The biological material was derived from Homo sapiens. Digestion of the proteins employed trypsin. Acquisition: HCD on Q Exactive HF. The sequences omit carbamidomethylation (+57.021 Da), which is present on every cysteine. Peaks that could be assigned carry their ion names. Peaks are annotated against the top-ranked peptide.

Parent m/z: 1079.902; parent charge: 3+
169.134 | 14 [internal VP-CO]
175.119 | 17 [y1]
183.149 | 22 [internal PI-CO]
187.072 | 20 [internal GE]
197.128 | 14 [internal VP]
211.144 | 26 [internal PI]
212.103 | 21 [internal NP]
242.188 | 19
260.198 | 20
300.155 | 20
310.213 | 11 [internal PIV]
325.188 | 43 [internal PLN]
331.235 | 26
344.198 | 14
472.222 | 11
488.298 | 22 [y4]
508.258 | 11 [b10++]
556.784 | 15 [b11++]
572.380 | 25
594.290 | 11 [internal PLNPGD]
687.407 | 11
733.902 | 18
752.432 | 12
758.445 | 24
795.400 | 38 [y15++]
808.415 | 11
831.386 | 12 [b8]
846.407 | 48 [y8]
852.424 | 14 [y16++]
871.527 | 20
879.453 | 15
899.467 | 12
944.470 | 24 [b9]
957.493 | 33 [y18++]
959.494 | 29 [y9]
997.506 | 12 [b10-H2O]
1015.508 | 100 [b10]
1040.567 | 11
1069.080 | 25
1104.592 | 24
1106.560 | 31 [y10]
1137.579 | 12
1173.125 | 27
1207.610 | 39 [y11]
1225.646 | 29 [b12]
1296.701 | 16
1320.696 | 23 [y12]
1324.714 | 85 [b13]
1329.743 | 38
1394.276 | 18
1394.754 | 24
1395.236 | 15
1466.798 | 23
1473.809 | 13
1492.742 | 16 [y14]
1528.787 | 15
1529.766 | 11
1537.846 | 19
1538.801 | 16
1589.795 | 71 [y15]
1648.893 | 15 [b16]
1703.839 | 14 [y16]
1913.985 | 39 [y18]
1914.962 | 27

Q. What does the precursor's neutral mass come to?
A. M = (m/z − 1.00728) × 3 = 3236.684 Da.

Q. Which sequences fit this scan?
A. KGTAETDQLAPIVPLNPGDLTFLGGEDGQKR, 0.99

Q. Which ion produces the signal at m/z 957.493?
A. m/z 957.493 is due to y18++, that is, the last 18 residues (PLNPGDLTFLGGEDGQKR), charge 2+.

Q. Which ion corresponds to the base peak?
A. That peak, m/z 1015.508, is b10: the first 10 residues (KGTAETDQLA), charge 1+.

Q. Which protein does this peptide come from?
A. Mediator of RNA polymerase II transcription subunit 12 (MED12, Q93074), residues 785 to 815.